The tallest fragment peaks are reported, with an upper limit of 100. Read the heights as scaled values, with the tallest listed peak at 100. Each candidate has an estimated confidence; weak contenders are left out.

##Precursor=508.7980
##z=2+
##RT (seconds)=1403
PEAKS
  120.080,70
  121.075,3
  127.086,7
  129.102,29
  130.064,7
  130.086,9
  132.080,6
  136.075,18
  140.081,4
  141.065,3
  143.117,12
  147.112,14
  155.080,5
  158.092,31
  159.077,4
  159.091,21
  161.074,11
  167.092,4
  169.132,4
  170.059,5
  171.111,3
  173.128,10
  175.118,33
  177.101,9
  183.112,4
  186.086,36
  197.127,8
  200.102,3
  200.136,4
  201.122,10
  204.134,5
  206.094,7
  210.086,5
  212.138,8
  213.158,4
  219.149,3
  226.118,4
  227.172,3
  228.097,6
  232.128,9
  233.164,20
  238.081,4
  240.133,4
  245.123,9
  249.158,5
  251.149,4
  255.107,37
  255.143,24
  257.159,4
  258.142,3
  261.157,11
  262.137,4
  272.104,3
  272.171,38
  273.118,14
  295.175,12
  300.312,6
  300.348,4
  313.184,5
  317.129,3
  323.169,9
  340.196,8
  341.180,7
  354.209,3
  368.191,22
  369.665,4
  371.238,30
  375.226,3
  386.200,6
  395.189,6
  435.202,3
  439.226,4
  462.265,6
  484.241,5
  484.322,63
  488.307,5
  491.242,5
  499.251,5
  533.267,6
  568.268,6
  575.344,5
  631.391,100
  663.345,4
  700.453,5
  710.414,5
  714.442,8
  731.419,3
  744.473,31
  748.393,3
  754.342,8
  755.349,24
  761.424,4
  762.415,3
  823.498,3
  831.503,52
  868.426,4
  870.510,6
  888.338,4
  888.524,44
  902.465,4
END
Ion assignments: 175.12 (y1 +R), 272.17 (y2 +P), 371.24 (y3 +V), 484.32 (y4 +I), 631.39 (y5 +F), 744.47 (y6 +L), 831.50 (y7 +S), 888.52 (y8 +G), 186.09 (b2 +(+57.02)-AG), 273.12 (b3 +S), 386.20 (b4 +L), 533.27 (b5 +F), 255.14 (y2-NH3), 354.21 (y3-NH3), 870.51 (y8-H2O), 255.11 (b3-H2O), 368.19 (b4-H2O), 158.09 (a2), 245.12 (a3), 169.13 (internal VP-CO), 173.13 (internal SL-CO), 183.11 (internal SL-H2O), 197.13 (internal VP), 201.12 (internal SL), 213.16 (internal IV), 233.16 (internal LF-CO), 240.13 (internal GSL-H2O), 258.14 (internal GSL), 261.16 (internal LF), 120.08 (immonium F)
Best match: (+57.02)-AGSLFIVPR - 0.85; else anything else - 0.15
Modified residues: carbamidomethylation on the N-terminus
Formula: C47H77N13O12
Monoisotopic mass: 1015.5815 Da
Explained intensity: 62%
Bonds covered: 8 of 8

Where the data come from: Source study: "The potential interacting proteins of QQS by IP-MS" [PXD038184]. Organism: Arabidopsis thaliana. The sample: material: anthers; time: flower stage 12-15; extract: immunoprecipitate. Cleaved with trypsin. The fragmentation method was HCD, and the measurements were made on LTQ.